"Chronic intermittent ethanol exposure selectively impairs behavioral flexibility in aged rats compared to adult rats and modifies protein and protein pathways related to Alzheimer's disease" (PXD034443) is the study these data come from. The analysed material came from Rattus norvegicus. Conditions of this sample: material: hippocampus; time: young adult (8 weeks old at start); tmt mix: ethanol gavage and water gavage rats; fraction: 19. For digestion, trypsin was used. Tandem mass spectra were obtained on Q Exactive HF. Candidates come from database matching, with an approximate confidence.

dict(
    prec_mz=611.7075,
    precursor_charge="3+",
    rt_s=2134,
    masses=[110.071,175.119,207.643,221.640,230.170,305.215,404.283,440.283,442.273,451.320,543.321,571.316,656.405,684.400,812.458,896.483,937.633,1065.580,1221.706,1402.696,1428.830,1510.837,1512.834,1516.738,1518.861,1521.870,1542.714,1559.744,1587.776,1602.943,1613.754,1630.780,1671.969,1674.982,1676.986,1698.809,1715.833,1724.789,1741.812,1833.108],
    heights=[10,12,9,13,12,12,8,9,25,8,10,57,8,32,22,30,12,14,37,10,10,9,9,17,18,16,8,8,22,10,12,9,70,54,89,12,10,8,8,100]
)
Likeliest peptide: [TMTpro]-VTK[TMTpro]PC[Carbamidomethyl]TSK[TMTpro]
Confidence in the match: highly likely
Calculated monoisotopic mass: 1832.1011 Da
Mass error: -0.3 ppm
Source protein: Midkine (Mdk, Q9R1S9)
Position in protein: 119-126
Order not shown by the fragments: T2-K3, P4-S7
Fragment annotation: y1+ at 451.320, y5+ at 896.483, b1+ at 404.283, b3+ at 937.633, precursor+ at 1833.108, cleaved tag at 305.215